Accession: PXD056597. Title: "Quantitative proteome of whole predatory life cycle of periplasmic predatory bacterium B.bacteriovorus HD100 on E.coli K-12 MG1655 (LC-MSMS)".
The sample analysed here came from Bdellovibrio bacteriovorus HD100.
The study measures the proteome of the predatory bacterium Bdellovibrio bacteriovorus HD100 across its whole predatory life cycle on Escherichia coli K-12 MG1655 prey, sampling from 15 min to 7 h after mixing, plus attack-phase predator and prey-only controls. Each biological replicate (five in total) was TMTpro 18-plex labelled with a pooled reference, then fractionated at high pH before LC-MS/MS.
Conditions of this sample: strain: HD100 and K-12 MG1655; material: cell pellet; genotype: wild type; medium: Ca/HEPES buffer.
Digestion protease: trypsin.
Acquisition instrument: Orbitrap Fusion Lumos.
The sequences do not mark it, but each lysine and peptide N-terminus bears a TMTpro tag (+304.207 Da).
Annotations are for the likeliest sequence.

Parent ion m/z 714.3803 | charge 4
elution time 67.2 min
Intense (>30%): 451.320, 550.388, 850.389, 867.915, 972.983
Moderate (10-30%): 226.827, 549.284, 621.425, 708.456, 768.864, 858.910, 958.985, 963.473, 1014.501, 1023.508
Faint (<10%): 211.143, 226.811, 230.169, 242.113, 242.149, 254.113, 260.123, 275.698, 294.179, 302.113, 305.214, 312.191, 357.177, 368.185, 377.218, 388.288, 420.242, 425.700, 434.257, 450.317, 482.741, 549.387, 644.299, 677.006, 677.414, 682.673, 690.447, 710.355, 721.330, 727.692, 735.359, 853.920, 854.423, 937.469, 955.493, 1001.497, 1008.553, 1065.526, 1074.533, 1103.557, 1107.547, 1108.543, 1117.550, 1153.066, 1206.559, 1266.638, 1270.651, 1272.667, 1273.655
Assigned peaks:
| m/z | ion |
|---|---|
| 451.320 | y1 |
| 550.388 | y2 |
| 275.698 | y2++ |
| 621.425 | y3 |
| 708.456 | y4 |
| 434.257 | b1 |
| 549.284 | b2 |
| 735.359 | b3 |
| 850.389 | b4 |
| 963.473 | b5 |
| 1206.559 | b7 |
| 768.864 | b10++ |
| 867.915 | b12++ |
| 972.983 | b14++ |
| 1023.508 | b15++ |
| 1117.550 | b17++ |
| 1153.066 | b18++ |
| 690.447 | y4-H2O |
| 858.910 | b12-H2O++ |
| 1014.501 | b15-H2O++ |
| 1065.526 | b16-NH3++ |
| 1108.543 | b17-H2O++ |
| 211.143 | internal-PL |
| 242.113 | internal-TSA-H2O |
| 242.149 | internal-LQ |
| 260.123 | internal-TSA |
| 294.179 | internal-TPL-H2O |
| 302.113 | internal-DW |
| 312.191 | internal-TPL |
| 357.177 | internal-DLQ |
| 305.214 | cleaved tag |
Call: EDWDLQDSSRPTPLTTSAVK
Posterior probability: 99%
Molecular formula: C112[13C]14H202N28[15N]4O42
Theoretical neutral mass: 2853.5005 Da
Precursor error: -3.0 ppm
Bonds covered: 14 of 19
Organism: Bdellovibrio bacteriovorus
Residues whose order the peaks leave open: Q6-D7, S8-R10, P11-T12, P13-L14